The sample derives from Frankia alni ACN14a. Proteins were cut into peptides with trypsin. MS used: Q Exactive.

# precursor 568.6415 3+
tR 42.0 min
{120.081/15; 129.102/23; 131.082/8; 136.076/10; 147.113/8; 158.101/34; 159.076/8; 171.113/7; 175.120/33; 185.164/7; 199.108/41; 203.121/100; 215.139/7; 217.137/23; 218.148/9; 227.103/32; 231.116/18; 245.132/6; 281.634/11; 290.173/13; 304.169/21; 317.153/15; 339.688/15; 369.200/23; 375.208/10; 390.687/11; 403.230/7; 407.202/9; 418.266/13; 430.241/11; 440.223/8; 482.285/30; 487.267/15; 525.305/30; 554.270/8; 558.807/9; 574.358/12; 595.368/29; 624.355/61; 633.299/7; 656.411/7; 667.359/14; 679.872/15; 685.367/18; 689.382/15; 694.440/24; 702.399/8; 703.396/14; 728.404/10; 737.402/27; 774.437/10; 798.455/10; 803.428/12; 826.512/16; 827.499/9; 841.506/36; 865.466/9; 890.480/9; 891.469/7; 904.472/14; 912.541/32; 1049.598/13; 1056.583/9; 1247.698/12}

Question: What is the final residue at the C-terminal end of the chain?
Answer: The residue is arginine (R).

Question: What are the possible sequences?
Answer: MVPEPTHAFVLLGHR
Confidence: very strong

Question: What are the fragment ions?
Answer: imm. F 120.08 | internal LG 171.11 | y1 175.12 | internal PT 199.11 | a2 203.12 | internal PE 227.10 | b2 231.12 | y3 369.20 | internal PTHA 407.20 | y4 482.29 | y9^2 525.31 | b5 554.27 | y5 595.37 | y11^2 624.36 | internal PEPTHA 633.30 | y12-H2O^2 679.87 | y6 694.44 | y13-H2O^2 728.40 | y13^2 737.40 | y7 841.51 | y8 912.54 | y9 1049.60 | y11 1247.70

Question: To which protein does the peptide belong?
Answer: Uncharacterized protein (FRAAL1240, Q0RRB9), residues 34 to 48.

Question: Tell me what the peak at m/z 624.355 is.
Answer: Ion: y11^2. m/z: 624.355. Corresponds to the last 11 residues (PTHAFVLLGHR), charge 2+.